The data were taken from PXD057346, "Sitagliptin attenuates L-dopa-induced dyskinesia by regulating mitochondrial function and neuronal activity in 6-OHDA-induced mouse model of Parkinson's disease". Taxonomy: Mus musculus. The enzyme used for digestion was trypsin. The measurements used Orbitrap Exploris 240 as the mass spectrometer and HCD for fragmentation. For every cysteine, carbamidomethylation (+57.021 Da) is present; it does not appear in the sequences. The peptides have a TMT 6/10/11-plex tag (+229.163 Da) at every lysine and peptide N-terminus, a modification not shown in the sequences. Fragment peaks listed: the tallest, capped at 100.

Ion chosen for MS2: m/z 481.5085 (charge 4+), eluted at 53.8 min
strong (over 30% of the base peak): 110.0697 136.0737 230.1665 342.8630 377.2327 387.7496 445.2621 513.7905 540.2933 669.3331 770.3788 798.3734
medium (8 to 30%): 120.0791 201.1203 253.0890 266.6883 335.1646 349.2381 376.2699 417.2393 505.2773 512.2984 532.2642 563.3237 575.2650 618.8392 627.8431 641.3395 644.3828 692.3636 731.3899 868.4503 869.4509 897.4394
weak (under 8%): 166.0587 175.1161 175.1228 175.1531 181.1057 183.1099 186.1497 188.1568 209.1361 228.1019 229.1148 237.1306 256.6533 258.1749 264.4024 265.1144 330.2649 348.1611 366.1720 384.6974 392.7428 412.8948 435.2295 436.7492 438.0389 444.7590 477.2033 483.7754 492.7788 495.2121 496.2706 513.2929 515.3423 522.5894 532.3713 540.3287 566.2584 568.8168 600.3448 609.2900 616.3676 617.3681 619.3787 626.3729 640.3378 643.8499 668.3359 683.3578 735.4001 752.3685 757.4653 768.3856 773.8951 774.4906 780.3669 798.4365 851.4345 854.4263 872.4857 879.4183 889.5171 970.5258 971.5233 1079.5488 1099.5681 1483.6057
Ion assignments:
* 110.0697 = immonium H
* 120.0791 = immonium F
* 136.0737 = immonium Y
* 201.1203 = internal EV-CO
* 209.1361 = internal VH-CO
* 229.1148 = internal EV
* 230.1665 = whole tag
* 237.1306 = internal VH
* 253.0890 = internal HD
* 258.1749 = y2-NH3++
* 266.6883 = y2++
* 342.8630 = y6+++
* 348.1611 = internal EVH-H2O
* 349.2381 = a1+
* 366.1720 = internal EVH
* 376.2699 = y1+
* 377.2327 = b1+
* 387.7496 = y4++
* 436.7492 = y5-NH3++
* 445.2621 = y5++
* 495.2121 = internal EEVH
* 505.2773 = y6-NH3++
* 512.2984 = a2+
* 513.7905 = y6++
* 515.3423 = y2-NH3+
* 532.3713 = y2+
* 540.2933 = b2+
* 563.3237 = y7++
* 566.2584 = b7-H2O++
* 575.2650 = b7++
* 618.8392 = y8-H2O++
* 627.8431 = y8++
* 641.3395 = a3+
* 644.3828 = y3-NH3+
* 669.3331 = b3+
* 683.3578 = y9-H2O++
* 692.3636 = y9++
* 757.4653 = y4-NH3+
* 770.3788 = a4+
* 773.8951 = y10++
* 774.4906 = y4+
* 780.3669 = b4-H2O+
* 798.3734 = b4+
* 869.4509 = a5+
* 872.4857 = y5-NH3+
* 889.5171 = y5+
* 897.4394 = b5+
Top hit: FYEEVHDLERK
Estimated confidence: near certain, 99%
PTMs: only the fixed ones; Molecular formula: C82[13C]8H137N19[15N]2O25; Monoisotopic mass: 1922.0304 Da; Matched intensity: 84%; Cleavages seen: 9 of 10; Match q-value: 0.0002; Neutral mass: 1922.005 Da